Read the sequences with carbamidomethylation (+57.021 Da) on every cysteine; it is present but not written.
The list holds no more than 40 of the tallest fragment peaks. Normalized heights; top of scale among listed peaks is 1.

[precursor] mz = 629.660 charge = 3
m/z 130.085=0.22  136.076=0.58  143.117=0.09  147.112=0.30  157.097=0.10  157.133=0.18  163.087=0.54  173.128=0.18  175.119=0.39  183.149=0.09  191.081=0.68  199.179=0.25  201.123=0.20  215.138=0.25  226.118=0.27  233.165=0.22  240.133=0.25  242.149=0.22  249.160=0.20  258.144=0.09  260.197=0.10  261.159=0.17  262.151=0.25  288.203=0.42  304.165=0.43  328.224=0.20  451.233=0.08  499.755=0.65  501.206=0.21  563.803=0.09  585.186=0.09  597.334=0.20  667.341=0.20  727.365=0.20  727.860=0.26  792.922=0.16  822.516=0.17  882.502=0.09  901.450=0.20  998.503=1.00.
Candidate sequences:
#1 [+43.0058]-FIIQSEKPPHYLESR (90%)
Modifications: carbamylation on the N-terminus; Formula: C86H131N23O25; Calculated monoisotopic mass: 1885.9686 Da; Explained intensity: 54%; From protein: Insulin-degrading enzyme (IDE, P14735); Position in protein: 848-862
Peak labels:
175.12  y1 +R
262.15  y2 +S
667.34  y5 +YLE
901.45  y7 +PH
451.23  y7^2+
998.50  y8 +P
499.76  y8^2+
563.80  y9^2+ +K
191.08  b1 +[+43.0058]-F
304.17  b2 +I
163.09  a1
240.13  int. EK-18
242.15  int. IQ
258.14  int. EK
136.08  immonium Y

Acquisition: The sample originates from Homo sapiens. Conditions of this sample: material: lung tissue; clinical group: lung squamous cell carcinoma tumor; method: label-free LC-MS/MS, Q Exactive, basic reversed-phase fractionation; fraction: bRPLC fraction 10. Digestion: trypsin. The fragments were produced by HCD.